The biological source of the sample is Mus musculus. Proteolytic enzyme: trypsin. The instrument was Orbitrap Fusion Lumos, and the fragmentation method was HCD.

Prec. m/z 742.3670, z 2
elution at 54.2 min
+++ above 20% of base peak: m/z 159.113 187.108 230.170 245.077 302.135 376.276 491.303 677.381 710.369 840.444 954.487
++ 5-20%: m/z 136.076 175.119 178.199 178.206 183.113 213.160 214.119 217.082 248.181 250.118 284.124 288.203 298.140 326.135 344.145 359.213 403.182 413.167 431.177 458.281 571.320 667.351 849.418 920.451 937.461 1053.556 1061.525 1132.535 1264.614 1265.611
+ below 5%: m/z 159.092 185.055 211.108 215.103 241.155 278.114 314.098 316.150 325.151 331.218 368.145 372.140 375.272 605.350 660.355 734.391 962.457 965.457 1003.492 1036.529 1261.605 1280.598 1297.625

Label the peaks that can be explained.
376.276: y1, 491.303: y2, 677.381: y3, 840.444: y4, 954.487: y5, 1053.556: y6, 1297.625: y8, 187.108: b2, 302.135: b3, 431.177: b4, 660.355: y3-NH3, 937.461: y5-NH3, 1036.529: y6-NH3, 1280.598: y8-NH3, 284.124: b3-H2O, 413.167: b4-H2O, 159.113: a2, 403.182: a4, 214.119: internal VN, 215.103: internal VD, 217.082: internal DE-CO, 245.077: internal DE, 250.118: internal NY-CO, 278.114: internal NY, 326.135: internal VDE-H2O, 344.145: internal VDE, 136.076: immonium Y, 159.092: immonium W, 230.170: tag ion

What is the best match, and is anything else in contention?
SVDEVNYWDK[+229.1629] (confident)